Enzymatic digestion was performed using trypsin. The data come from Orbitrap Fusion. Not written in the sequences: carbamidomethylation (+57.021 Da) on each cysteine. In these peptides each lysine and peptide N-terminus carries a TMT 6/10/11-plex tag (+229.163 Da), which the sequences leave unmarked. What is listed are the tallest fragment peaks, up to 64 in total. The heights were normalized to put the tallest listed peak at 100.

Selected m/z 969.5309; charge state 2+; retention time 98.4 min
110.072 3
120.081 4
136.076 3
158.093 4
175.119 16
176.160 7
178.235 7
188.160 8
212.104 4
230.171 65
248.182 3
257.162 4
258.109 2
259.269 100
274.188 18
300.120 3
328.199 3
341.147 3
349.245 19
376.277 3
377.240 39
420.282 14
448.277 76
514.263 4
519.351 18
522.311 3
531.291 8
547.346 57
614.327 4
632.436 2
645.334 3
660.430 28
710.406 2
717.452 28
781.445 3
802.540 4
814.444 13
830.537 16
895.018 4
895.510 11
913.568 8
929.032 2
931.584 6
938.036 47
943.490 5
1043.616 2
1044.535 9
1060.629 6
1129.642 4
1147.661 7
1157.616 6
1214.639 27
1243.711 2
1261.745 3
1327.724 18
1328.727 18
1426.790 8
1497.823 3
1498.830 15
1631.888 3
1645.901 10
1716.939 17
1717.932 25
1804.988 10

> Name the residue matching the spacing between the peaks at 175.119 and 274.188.
The gap amounts to 99.069; the matching residue is valine (V) at residue mass 99.068.

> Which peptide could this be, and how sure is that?
FAVLGLTESLM[Oxidation]QEVR
Est. probability: 99%

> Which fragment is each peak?
120.081 -> immonium F | 158.093 -> y1-NH3+ | 175.119 -> y1+ | 230.171 -> tag ion | 257.162 -> y2-NH3+ | 258.109 -> int QE | 274.188 -> y2+ | 349.245 -> a1+ | 377.240 -> b1+ | 420.282 -> a2+ | 448.277 -> b2+ | 514.263 -> y4-NH3+ | 519.351 -> a3+ | 531.291 -> y4+ | 547.346 -> b3+ | 614.327 -> y5-CH4SO+ | 632.436 -> a4+ | 660.430 -> b4+ | 717.452 -> b5+ | 802.540 -> a6+ | 814.444 -> y7-CH4SO+ | 830.537 -> b6+ | 913.568 -> b7-H2O+ | 931.584 -> b7+ | 943.490 -> y8-CH4SO+ | 1044.535 -> y9-CH4SO+ | 1060.629 -> b8+ | 1129.642 -> b9-H2O+ | 1147.661 -> b9+ | 1157.616 -> y10-CH4SO+ | 1214.639 -> y11-CH4SO+ | 1327.724 -> y12-CH4SO+ | 1328.727 -> y12-CH4SO+ isotope | 1426.790 -> y13-CH4SO+ | 1497.823 -> y14-CH4SO+

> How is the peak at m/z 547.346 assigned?
It is b3+ at m/z 547.346: the first 3 residues (FAV), charge 1+.

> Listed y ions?
y1, y2 and y4.